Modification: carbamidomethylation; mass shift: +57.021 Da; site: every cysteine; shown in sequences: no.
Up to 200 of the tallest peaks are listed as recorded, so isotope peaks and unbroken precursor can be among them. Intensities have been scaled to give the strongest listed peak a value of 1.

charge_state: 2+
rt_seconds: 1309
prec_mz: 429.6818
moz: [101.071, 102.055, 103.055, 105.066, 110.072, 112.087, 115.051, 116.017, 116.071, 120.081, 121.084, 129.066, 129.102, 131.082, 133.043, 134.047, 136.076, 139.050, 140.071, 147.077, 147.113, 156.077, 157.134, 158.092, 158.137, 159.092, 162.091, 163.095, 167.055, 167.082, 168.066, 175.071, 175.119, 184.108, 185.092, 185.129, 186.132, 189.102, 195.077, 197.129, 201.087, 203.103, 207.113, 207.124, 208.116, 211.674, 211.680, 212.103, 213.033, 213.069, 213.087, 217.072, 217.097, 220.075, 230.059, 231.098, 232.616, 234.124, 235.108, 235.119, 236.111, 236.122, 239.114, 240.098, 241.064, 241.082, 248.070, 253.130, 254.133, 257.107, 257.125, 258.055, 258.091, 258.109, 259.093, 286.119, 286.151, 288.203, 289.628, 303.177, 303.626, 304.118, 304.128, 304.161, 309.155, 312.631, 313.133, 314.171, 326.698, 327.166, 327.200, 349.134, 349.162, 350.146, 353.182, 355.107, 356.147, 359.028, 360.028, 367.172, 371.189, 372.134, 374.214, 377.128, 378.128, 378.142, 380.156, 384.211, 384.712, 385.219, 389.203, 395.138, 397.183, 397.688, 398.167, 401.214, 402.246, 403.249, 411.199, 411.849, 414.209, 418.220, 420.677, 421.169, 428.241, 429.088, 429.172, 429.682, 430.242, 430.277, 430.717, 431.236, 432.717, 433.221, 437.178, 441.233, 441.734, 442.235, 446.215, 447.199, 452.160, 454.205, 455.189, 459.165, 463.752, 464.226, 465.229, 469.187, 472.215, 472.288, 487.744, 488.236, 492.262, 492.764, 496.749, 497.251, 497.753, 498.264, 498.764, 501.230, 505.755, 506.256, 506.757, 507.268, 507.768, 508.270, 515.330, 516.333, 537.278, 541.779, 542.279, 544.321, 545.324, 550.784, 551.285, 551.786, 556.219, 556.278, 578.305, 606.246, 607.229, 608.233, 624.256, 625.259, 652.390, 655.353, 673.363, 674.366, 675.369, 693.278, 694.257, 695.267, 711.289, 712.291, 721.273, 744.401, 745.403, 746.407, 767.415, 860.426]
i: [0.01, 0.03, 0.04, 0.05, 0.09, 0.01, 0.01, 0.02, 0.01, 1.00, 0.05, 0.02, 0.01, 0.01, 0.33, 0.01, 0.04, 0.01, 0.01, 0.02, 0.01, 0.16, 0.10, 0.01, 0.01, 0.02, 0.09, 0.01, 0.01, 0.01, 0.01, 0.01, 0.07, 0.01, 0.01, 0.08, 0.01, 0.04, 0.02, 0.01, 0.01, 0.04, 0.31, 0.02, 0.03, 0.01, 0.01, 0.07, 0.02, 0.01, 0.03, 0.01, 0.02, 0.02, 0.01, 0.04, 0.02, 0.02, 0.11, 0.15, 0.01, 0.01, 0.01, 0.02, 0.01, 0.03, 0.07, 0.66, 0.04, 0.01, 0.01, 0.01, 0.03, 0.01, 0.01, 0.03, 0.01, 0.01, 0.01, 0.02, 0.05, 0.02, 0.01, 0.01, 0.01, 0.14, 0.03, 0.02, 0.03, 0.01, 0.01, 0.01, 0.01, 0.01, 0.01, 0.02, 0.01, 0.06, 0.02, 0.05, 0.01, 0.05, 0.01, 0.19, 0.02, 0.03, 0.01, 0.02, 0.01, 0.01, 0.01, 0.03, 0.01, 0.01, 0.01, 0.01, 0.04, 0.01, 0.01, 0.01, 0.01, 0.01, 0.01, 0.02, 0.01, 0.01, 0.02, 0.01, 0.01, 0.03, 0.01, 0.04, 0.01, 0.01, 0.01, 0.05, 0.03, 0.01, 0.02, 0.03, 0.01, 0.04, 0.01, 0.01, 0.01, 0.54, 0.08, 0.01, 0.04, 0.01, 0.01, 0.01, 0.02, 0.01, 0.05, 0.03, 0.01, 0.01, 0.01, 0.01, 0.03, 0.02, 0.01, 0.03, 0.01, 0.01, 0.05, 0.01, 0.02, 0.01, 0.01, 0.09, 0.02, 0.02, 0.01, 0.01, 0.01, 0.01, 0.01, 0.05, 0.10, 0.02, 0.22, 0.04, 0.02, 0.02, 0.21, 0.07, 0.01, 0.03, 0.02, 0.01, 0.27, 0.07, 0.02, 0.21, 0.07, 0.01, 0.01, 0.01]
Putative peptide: FSCPNPH
P(correct): 0.99
Modified residues: only the fixed ones; Theoretical neutral mass: 857.3490 Da; Share of listed intensity explained: 62%; Bonds covered: 6 of 6; From protein: E3 ubiquitin-protein ligase RNF216 (RNF216, Q9NWF9); Protein positions: 621-627; Taxon: Homo sapiens; Observed mass: 857.349 Da; Order not shown by the fragments: none
Peak annotations:
imm(F) 120.081
y2 253.130
y4 464.226
imm(C(cam)) 133.043
a2 207.113
y6 711.289
y5 624.256
b3-18 377.128
y1 156.077
y2-18 235.119
y5(2+) 312.631
b2 235.108
y5-17 607.229
imm(H) 110.072
y4 iso1 465.229
y6 iso1 712.291
int. PN 212.103
int. SC 248.070
int. CPN 372.134
y3 367.172
imm(F) iso1 121.084
y5 iso1 625.259
y2 iso1 254.133
y4-17 447.199
y5(2+) iso1 313.133
a2 iso1 208.116
y6-18 693.278
int. CP 258.091
b3 395.138
y6-17 694.257
b2-18 217.097
y5-17 iso1 608.233
y4-18 446.215
int. SC-28 220.075
precursor-17(2+) 421.169
y5-17(2+) 304.118
y4(2+) 232.616
b3-18 iso1 378.128
int. SC-18 230.059
y3-18 349.162
int. PNP 309.155
y6(2+) 356.147
y2-18 iso1 236.122
y3-17 350.146
int. SCPN 459.165
precursor-18(2+) 420.677
int. CPNP 469.187
precursor(2+) 429.682
int. PN-28 184.108
int. CP iso1 259.093
y6-17 iso1 695.267
b2 iso1 236.111
imm(C(cam)) iso1 134.047

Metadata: Sample organism: Homo sapiens. Sample details: strain: U2OS; material: cells; method: Q Exactive HF; fraction: F1. Which fragmentation method? HCD.